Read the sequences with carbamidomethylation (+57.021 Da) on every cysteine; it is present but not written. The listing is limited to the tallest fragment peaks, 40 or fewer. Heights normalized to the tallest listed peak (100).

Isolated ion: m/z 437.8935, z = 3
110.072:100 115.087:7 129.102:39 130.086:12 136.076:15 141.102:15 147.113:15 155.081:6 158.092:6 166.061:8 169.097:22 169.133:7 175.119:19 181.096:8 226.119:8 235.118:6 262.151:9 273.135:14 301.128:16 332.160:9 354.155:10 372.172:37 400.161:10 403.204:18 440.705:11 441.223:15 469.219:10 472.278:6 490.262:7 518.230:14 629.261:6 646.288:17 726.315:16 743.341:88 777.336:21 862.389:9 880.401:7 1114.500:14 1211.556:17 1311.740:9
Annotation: Imm-H 110.07, y1-18 129.10, y1-17 130.09, y1 147.11
Ranking:
  LNAHSQDVNSVK (tentative, 60%)
Neutral mass: 1310.659 Da

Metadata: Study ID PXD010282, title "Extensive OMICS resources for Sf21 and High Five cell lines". The study covers Spodoptera frugiperda and Trichoplusia ni. The sample: strain: Sf21; material: cells; extract: tryptic peptides, high pH reversed-phase prefractionated; method: MaxQuant Andromeda peak list, HCD FTMS. Digested with trypsin. Processing: isotope clusters collapsed and converted to charge 1; other peaks left as measured.